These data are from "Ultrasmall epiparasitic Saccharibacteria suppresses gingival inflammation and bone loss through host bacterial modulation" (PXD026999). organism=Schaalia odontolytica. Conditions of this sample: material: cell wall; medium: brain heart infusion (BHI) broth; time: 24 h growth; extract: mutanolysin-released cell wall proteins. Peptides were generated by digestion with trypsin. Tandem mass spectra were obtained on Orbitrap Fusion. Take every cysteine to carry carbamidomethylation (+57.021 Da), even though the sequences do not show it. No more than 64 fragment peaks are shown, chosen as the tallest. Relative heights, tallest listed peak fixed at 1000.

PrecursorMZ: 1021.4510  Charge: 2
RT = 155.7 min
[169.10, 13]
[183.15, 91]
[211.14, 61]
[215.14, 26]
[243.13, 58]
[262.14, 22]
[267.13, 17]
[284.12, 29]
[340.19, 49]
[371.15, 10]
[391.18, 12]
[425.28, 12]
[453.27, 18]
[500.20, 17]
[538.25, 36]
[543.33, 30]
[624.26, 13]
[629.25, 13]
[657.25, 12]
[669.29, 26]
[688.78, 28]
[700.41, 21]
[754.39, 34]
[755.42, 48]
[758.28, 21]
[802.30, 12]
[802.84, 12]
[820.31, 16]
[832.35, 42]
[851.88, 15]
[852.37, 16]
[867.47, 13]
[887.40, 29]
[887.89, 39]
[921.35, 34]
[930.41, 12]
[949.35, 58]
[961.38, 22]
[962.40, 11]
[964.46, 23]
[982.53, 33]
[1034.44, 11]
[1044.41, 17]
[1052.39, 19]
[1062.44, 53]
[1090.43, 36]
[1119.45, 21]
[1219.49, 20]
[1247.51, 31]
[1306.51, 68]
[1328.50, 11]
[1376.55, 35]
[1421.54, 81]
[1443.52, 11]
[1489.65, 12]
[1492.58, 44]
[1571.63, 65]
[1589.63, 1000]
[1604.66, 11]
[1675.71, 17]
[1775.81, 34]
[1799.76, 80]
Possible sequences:
#1 LEPLPADSEEEYMFEDK | 99%
Calculated mass: 2040.8874 Da; Mass error: +0.0 ppm; Share of listed intensity explained: 69%; Backbone bonds with an ion: 13 of 16; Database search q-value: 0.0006; Species: Schaalia odontolytica; Precursor neutral mass: 2040.887 Da; Residues the ladder does not order: L1-E2, D16-K17
Labelled peaks:
262.14 → y2+
391.18 → y3+
538.25 → y4+
669.29 → y5+
832.35 → y6+
1090.43 → y8+
1219.49 → y9+
1306.51 → y10+
1421.54 → y11+
1492.58 → y12+
1589.63 → y13+
1799.76 → y15+
243.13 → b2+
340.19 → b3+
453.27 → b4+
1571.63 → y13-H2O+
215.14 → a2+
425.28 → a4+
169.10 → internal-PA
183.15 → internal-PL-CO
211.14 → internal-PL
284.12 → internal-PAD
371.15 → internal-PADS
500.20 → internal-PADSE